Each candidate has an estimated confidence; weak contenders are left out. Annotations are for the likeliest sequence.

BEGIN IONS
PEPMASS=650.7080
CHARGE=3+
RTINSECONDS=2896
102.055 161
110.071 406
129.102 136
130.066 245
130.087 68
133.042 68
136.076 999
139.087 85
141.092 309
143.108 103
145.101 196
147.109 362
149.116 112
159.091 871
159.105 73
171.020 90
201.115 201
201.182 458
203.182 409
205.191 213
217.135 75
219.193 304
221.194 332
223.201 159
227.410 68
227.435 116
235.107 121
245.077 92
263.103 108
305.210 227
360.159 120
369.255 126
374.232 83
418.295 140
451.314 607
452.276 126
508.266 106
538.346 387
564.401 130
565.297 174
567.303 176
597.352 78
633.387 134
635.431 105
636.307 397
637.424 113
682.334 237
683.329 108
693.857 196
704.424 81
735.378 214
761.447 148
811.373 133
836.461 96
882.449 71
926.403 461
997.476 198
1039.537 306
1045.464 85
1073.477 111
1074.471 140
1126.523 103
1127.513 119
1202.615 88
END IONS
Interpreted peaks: imm. Y (136.076); cleaved tag (305.210); b1+ (418.295); y1+ (451.314); y2+ (564.401); b3+ (633.387); y3+ (635.431); b4+ (704.424); b5+ (761.447); b7+ (1039.537)
Peptide: (itraq8)-LTNAGYDYLALK(itraq8) (high)
Modified residues: an iTRAQ 8-plex tag on the N-terminus and an iTRAQ 8-plex tag on K12; Chemical formula: C76[13C]14H144N20[15N]2O25; Share of listed intensity explained: 22%; Taxon: Capra hircus; Neutral mass: 1949.102 Da; Residues the ladder does not order: T2-N3, Y6-D7, Y8-L9

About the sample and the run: Sample source (organism): Capra hircus. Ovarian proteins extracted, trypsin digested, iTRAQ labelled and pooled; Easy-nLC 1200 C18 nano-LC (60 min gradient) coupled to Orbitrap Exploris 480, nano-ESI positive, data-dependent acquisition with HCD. Sample details: strain: Anhui white goat; material: ovary; itraq mix: prepubertal and pubertal ovaries. Protease: trypsin.